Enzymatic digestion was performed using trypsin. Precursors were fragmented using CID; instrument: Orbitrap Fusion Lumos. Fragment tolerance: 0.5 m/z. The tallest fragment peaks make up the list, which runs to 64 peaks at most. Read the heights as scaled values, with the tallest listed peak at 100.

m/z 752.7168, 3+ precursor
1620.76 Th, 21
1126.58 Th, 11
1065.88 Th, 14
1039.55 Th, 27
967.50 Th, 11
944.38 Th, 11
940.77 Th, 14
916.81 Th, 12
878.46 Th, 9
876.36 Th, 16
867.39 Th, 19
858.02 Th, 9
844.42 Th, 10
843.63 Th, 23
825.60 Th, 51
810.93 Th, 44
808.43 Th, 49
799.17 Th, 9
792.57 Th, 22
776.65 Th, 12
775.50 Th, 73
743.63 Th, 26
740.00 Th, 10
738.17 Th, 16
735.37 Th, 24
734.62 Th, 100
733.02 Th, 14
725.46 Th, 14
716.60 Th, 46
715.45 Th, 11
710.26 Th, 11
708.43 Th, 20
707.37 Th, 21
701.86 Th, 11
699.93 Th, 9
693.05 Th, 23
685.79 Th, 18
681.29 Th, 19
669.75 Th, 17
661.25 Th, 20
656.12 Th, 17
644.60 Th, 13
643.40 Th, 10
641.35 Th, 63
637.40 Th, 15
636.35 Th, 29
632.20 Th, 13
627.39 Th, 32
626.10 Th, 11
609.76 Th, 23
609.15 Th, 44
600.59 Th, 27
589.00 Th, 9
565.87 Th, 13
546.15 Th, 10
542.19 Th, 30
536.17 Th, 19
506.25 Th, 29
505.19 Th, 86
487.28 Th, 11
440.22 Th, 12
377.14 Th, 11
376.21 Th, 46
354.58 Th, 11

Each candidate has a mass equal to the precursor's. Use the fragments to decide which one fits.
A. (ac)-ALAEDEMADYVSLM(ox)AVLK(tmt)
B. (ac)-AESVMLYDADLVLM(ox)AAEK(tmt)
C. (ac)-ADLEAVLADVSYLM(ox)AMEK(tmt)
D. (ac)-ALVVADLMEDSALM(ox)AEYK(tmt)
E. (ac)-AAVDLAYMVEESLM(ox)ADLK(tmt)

Choice C, (ac)-ADLEAVLADVSYLM(ox)AMEK(tmt). How many b and y ions match? 3 for A, 3 for B, 18 for C, 4 for D and 1 for E.

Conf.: 99%
Labelled peaks:
376.21	y1
377.14	y1 13C
487.28	y2-H2O
505.19	y2
506.25	y2 13C
542.19	b5
565.87	y7^2
609.15	y8^2
636.35	y3
637.40	y3 13C
641.35	b6
693.05	b13-H2O^2
701.86	b13^2
707.37	y4
716.60	y10^2
775.50	b14^2
808.43	y12^2
810.93	b15^2
825.60	b8
858.02	y13^2
867.39	b16-H2O^2
876.36	b16^2
940.77	b17^2
967.50	y6
1039.55	b10
1126.58	b11
1620.76	b15